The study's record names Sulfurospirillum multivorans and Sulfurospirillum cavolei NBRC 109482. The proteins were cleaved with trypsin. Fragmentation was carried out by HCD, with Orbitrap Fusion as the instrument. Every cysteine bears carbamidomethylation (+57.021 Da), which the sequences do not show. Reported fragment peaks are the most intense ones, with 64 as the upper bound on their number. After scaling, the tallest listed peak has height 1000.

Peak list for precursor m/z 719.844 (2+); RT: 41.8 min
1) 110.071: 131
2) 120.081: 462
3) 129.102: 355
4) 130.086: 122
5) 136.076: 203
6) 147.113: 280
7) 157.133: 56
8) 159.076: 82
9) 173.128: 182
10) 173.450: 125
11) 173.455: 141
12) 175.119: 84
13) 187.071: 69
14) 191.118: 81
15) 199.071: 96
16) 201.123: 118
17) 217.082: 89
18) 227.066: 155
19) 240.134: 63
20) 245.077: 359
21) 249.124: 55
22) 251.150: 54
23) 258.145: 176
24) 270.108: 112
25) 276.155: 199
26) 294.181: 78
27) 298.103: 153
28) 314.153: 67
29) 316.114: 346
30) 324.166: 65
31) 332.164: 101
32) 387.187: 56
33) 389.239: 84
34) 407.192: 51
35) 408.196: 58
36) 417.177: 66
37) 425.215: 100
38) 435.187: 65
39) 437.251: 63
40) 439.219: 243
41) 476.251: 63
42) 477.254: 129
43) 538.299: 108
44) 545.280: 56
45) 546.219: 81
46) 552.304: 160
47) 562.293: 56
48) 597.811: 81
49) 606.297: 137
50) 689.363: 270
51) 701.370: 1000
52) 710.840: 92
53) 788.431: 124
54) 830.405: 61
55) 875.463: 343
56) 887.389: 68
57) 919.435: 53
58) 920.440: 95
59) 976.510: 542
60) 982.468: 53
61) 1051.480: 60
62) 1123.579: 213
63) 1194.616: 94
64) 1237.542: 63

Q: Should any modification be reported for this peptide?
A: No, there is none to report.

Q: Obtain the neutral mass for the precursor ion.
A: First m/z − 1.00728, then × 2: 1437.673 Da.

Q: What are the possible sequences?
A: EDAFTSVHIYEK (99%)

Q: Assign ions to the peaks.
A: 976.510 -> y8; 120.081 -> imm F; 245.077 -> b2; 129.102 -> y1-H2O; 316.114 -> b3; 875.463 -> y7; 147.113 -> y1; 689.363 -> y5; 439.219 -> y3; 1123.579 -> y9; 136.076 -> imm Y; 276.155 -> y2; 258.145 -> y2-H2O; 552.304 -> y4; 227.066 -> b2-H2O; 298.103 -> b3-H2O; 110.071 -> imm H; 788.431 -> y6; 130.086 -> y1-NH3; 425.215 -> int. TSVH; 1194.616 -> y10; 710.840 -> precursor-H2O 2+; 217.082 -> a2; 159.076 -> int. DA-CO; 546.219 -> b5-H2O; 597.811 -> y10 2+; 187.071 -> int. DA; 887.389 -> b8; 324.166 -> int. SVH; 435.187 -> int. DAFT; 437.251 -> int. SVHI; 562.293 -> y9 2+; 249.124 -> int. FT; 251.150 -> int. HI; 982.468 -> b9-H2O; 407.192 -> int. AFTS

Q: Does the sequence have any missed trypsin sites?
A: There are none.